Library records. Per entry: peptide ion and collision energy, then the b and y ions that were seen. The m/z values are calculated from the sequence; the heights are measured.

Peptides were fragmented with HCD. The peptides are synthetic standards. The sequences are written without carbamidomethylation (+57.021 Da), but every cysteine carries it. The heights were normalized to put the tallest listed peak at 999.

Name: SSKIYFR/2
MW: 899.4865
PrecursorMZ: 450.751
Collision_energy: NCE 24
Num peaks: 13
175.071 118 b2
175.119 83 y1
299.671 1 y4++
303.166 159 b3
322.187 94 y2
363.719 852 y5++
407.235 364 y6++
416.250 256 b4
485.251 861 y3
579.314 26 b5
598.335 999 y4
726.430 210 y5
813.462 14 y6

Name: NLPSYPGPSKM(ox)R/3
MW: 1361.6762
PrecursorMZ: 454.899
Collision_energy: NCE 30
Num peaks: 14
175.119 62 y1
228.134 243 b2
317.671 97 y5++
346.181 97 y6++
394.708 785 y7++
476.239 356 y8++
519.755 214 y9++
537.281 72 y4
568.282 628 y10++
634.334 134 y5
691.356 206 y6
788.408 999 y7
951.472 30 y8
1038.504 93 y9

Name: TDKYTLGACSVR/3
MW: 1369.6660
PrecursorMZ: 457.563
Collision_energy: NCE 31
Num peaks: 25
173.092 48 b3++
175.119 320 y1
181.113 16 y3++
217.082 63 b2
261.129 217 y4++
274.187 106 y2
296.647 53 y5++
305.148 12 b5++
325.158 19 y6++
361.219 557 y3
381.700 20 y7++
390.200 21 b7++
508.240 92 b4
521.250 999 y4
577.803 49 y10++
592.287 344 y5
609.288 220 b5
635.316 70 y11++
649.309 963 y6
722.372 36 b6
762.393 96 y7
779.393 84 b7
850.430 44 b8
863.440 43 y8
1026.504 38 y9

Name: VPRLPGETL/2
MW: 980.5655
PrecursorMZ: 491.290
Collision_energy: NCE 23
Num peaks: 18
132.102 290 y1
197.128 30 b2
233.150 643 y2
310.698 10 b6++
353.230 40 b3
362.192 14 y3
375.219 136 b7++
425.743 644 b8++
441.756 521 y8++
466.314 202 b4
516.266 155 y5
563.366 18 b5
620.388 74 b6
629.350 23 y6
749.430 999 b7
785.452 123 y7
850.478 541 b8
882.504 259 y8

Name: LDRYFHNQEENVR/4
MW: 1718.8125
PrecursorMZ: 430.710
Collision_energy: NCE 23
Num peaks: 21
137.597 12 y2++
175.119 347 y1
194.619 32 y3++
229.118 76 b2
274.187 525 y2
316.156 18 b7+++
358.842 68 b8+++
388.230 977 y3
401.856 145 b9+++
416.709 105 b6++
444.870 34 b10+++
473.730 232 b7++
517.273 293 y4
536.250 170 y12+++
537.759 908 b8++
602.281 999 b9++
646.315 55 y5
666.802 243 b10++
723.823 49 b11++
832.410 26 b6
946.453 25 b7

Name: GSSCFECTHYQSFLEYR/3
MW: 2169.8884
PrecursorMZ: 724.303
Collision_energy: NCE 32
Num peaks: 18
145.061 254 b2
175.119 333 y1
338.182 574 y2
467.225 222 y3
580.309 208 y4
621.799 367 y9++
672.323 95 y10++
727.377 189 y5
752.338 349 y11++
814.409 593 y6
816.859 669 y12++
890.393 999 y13++
942.468 677 y7
970.409 198 y14++
1013.925 130 y15++
1105.531 930 y8
1242.590 356 y9
1343.638 189 y10

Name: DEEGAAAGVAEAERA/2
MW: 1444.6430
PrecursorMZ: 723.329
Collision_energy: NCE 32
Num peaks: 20
245.077 510 b2
246.156 114 y2
374.119 133 b3
375.199 59 y3
431.141 165 b4
446.236 207 y4
502.178 149 b5
573.215 105 b6
575.278 170 y5
644.252 48 b7
646.315 513 y6
701.274 40 b8
745.384 149 y7
800.342 14 b9
802.405 999 y8
873.442 795 y9
944.480 730 y10
1015.517 139 y11
1072.538 328 y12
1201.581 75 y13

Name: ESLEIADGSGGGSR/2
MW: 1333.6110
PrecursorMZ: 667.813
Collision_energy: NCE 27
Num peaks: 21
175.119 16 y1
217.082 54 b2
262.151 4 y2
319.172 5 y3
330.166 105 b3
376.194 13 y4
382.170 13 y9++
433.215 35 y5
438.712 30 y10++
459.209 240 b4
503.233 5 y11++
520.247 50 y6
559.775 27 y12++
572.293 67 b5
577.269 150 y7
643.330 22 b6
692.296 548 y8
763.333 999 y9
876.417 375 y10
1005.460 188 y11
1118.544 30 y12

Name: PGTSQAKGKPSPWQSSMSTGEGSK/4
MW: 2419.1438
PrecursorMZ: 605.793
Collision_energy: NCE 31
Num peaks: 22
147.113 214 y1
155.081 446 b2
291.166 190 y3
428.238 108 b9++
441.567 250 b13+++
477.230 383 y5
484.253 470 b14+++
513.263 319 b15+++
520.280 295 b11++
542.274 227 b16+++
578.278 519 y6
584.274 480 y17+++
661.846 307 b13++
665.310 999 y7
693.337 570 y20+++
725.875 179 b14++
769.392 254 b15++
775.038 198 y23+++
796.351 434 y8
812.908 238 b16++
883.383 438 y9
970.415 816 y10